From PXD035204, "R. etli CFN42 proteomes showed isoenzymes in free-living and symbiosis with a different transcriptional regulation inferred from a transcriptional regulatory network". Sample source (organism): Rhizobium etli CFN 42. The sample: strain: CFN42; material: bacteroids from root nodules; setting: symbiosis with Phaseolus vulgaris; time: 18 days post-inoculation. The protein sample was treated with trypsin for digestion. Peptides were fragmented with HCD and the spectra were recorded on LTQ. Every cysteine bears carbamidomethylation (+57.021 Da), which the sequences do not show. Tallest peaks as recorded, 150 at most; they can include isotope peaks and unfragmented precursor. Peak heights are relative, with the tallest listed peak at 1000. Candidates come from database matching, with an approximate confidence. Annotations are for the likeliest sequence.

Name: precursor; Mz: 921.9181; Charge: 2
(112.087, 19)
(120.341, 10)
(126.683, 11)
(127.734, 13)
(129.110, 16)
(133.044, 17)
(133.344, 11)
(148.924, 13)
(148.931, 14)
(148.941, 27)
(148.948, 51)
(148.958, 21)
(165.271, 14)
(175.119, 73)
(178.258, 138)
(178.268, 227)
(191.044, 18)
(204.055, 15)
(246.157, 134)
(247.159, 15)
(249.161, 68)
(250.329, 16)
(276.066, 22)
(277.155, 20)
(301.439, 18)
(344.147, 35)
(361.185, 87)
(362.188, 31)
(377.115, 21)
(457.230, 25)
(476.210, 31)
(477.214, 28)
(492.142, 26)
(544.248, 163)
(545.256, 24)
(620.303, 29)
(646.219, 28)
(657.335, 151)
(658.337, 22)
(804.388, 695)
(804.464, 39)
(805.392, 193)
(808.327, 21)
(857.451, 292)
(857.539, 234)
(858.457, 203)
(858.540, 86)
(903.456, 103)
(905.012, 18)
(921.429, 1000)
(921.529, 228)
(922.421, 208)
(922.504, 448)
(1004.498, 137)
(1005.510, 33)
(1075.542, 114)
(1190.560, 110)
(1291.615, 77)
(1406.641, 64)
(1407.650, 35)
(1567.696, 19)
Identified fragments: 112.087 [imm R-NH3]; 133.044 [imm C(cam)]; 175.119 [y1]; 249.161 [a2]; 276.066 [internal CD]; 277.155 [b2]; 377.115 [internal CDT]; 492.142 [internal CDTD]; 620.303 [y6]; 804.388 [y8]; 805.392 [y8 iso1]; 903.456 [y9]; 1004.498 [y10]; 1075.542 [y11]; 1190.560 [y12]; 1291.615 [y13]; 1406.641 [y14]; 1407.650 [y14 iso1]
Possible sequences:
#1 LYCDTDATVPSGTETGR 0.99
Modified residues: only the fixed ones; Chemical formula: C75H119N21O31S; Protein match: Mandelate racemase/muconate lactonizing enzyme protein (RHE_PE00103, Q2K096)